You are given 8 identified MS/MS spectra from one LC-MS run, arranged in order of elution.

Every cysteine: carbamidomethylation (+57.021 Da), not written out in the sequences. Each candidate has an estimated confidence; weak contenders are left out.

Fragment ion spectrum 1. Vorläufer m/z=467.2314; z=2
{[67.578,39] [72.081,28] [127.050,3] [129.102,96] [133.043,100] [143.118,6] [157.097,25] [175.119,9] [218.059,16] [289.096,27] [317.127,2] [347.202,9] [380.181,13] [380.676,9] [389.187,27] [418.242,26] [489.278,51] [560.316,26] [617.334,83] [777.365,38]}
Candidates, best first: {"GVCGAAAATR": "near certain, 99%"}
Elemental formula: C36H64N14O13S | Monoisotopic mass: 932.4498 Da | Intensity explained: 93% | Protein match: Free methionine-(R)-sulfoxide reductase (msrC, Q88LQ2) | Neutral mass: 932.448 Da
Marked peaks: y1 (175.119); y3 (347.202); y4 (418.242); y5 (489.278); y6 (560.316); y7 (617.334); y8 (777.365); y8++ (389.187); b2 (157.097); b3 (317.127); y8-H2O++ (380.181); y8-NH3++ (380.676); a2 (129.102); int(CG) (218.059); int(CGA) (289.096); V immonium (72.081); C(cam) immonium (133.043)

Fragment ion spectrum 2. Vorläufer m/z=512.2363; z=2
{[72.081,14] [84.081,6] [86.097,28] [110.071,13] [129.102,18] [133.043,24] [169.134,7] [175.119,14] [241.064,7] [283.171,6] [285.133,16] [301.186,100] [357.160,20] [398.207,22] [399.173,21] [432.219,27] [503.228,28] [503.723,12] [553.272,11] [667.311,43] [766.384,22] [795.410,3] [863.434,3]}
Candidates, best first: {"CPVNSYQR": "near certain, 99%"}
Elemental formula: C42H66N14O14S | Monoisotopic mass: 1022.4604 Da | Intensity explained: 47% | Neutral mass: 1022.458 Da
Marked peaks: y1 (175.119); y4 (553.272); y5 (667.311); y6 (766.384); y7 (863.434); y7++ (432.219); b3 (357.160); a1 (133.043); p-H2O++ (503.228); p-NH3++ (503.723); V immonium (72.081)

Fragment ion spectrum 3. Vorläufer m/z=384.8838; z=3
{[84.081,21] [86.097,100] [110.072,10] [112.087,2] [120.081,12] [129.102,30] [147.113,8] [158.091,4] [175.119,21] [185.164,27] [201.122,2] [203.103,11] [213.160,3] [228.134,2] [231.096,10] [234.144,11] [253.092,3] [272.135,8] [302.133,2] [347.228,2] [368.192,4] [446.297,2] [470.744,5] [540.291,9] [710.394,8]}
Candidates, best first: {"IVTEAVHAAGGK": "very likely, 90%"}
Elemental formula: C50H85N15O16 | Monoisotopic mass: 1151.6299 Da | Intensity explained: 78% | Protein match: 2,4-dienoyl-CoA reductase (fadH, Q88LC7) | Neutral mass: 1151.630 Da
Marked peaks: y1 (147.113); y6 (540.291); y8 (710.394); y10++ (470.744); b2 (213.160); y1-H2O (129.102); a2 (185.164); int(VT) (201.122); int(TE-CO) (203.103); int(TE) (231.096); int(TEA) (302.133); K-NH3 immonium (84.081); L/I immonium (86.097); H immonium (110.072)

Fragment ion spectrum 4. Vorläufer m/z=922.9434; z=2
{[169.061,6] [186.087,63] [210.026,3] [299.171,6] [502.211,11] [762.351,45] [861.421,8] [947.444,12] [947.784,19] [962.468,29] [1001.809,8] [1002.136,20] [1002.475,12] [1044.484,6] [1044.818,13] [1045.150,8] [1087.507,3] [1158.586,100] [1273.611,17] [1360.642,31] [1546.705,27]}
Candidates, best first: {"GQIGESDPVTVSENAWR": "near certain, 99%"}
Elemental formula: C78H121N23O29 | Monoisotopic mass: 1843.8701 Da | Intensity explained: 74% | Protein match: serine-type D-Ala-D-Ala carboxypeptidase (dacA, Q88DM2) | Neutral mass: 1843.872 Da
Marked peaks: y6 (762.351); y7 (861.421); y8 (962.468); y10 (1158.586); y11 (1273.611); y12 (1360.642); y14 (1546.705); b2 (186.087); b3 (299.171); b2-NH3 (169.061)

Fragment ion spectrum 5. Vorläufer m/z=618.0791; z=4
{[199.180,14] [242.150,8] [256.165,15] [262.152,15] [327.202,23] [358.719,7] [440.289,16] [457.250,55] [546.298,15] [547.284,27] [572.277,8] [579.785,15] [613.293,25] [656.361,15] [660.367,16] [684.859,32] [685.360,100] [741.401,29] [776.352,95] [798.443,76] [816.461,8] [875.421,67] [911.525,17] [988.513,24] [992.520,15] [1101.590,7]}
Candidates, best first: {"TKKGETVNNDAPILLVYEEAHK": "very likely, 90%"}
Elemental formula: C109H177N29O36 | Monoisotopic mass: 2468.2911 Da | Intensity explained: 42% | Protein match: Helicase HerA central domain-containing protein (PP_4448, Q88EL4) | Neutral mass: 2468.287 Da
Marked peaks: y5 (613.293); y6 (776.352); y7 (875.421); y8 (988.513); y9 (1101.590); y11++ (656.361); b11++ (579.785); b13++ (684.859); b14++ (741.401)

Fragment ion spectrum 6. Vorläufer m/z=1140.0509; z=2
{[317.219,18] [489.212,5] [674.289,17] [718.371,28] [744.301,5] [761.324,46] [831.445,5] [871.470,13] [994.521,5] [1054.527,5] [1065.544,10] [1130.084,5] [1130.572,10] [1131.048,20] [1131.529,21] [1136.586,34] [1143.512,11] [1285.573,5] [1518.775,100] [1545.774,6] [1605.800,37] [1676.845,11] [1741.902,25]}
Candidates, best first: {"GDKGMNASPEGVAAYLSENAGKL": "very likely, 90%"}
Elemental formula: C96H155N27O35S | Monoisotopic mass: 2278.0900 Da | Intensity explained: 86% | Protein match: Thioredoxin peroxidase (tsaA, Q88NW9) | Neutral mass: 2278.087 Da
Marked peaks: y3 (317.219); y7 (718.371); y8 (831.445); y9 (994.521); y10 (1065.544); y11 (1136.586); y15 (1518.775); y16 (1605.800); y17 (1676.845); b5 (489.212); b7 (674.289); b8 (761.324); b12 (1143.512); b14 (1285.573); b8-NH3 (744.301); p-H2O++ (1131.048); p-NH3++ (1131.529)

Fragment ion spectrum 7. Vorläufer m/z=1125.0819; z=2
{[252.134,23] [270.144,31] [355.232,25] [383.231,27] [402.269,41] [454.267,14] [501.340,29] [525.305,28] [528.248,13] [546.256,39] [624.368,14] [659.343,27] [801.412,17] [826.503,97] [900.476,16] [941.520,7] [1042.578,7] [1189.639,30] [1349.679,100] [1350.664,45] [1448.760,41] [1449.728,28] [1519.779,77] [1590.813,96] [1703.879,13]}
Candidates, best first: {"FEPTAIAAVCFTDPEVVVVGK": "near certain, 99%"}
Elemental formula: C103H161N23O31S | Monoisotopic mass: 2248.1450 Da | Intensity explained: 90% | Protein match: Dihydrolipoyl dehydrogenase (lpdV, Q88EP9) | Neutral mass: 2248.149 Da
Marked peaks: y4 (402.269); y5 (501.340); y8 (826.503); y9 (941.520); y10 (1042.578); y11 (1189.639); y12 (1349.679); y13 (1448.760); y14 (1519.779); y15 (1590.813); y16 (1703.879); b5 (546.256); b6 (659.343); b8 (801.412); b9 (900.476); b5-H2O (528.248); int(PTA-H2O) (252.134); int(PTA) (270.144); int(IAAV) (355.232); int(PTAI) (383.231); int(PTAIA) (454.267); int(PTAIAA) (525.305)

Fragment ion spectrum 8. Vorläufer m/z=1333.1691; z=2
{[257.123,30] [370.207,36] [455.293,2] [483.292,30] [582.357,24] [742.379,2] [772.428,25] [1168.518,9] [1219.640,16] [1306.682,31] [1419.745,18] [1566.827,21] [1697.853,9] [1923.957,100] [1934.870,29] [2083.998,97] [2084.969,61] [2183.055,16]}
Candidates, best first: {"GAQLLVCPEMFLSGYNIGLAQVER": "very likely, 90%"}
Elemental formula: C118H189N31O35S2 | Monoisotopic mass: 2664.3404 Da | Intensity explained: 82% | Protein match: 5-aminopentanamidase (davA, Q88QV2) | Neutral mass: 2664.324 Da
Marked peaks: y7 (772.428); y11 (1219.640); y12 (1306.682); y13 (1419.745); y14 (1566.827); y15 (1697.853); y17 (1923.957); y18 (2083.998); y19 (2183.055); b3 (257.123); b4 (370.207); b5 (483.292); b6 (582.357); b7 (742.379); a5 (455.293)

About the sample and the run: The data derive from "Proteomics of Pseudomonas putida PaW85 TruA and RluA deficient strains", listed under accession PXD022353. The sample was prepared from Pseudomonas putida KT2440. Digestion enzyme: trypsin. The data come from LTQ Orbitrap XL.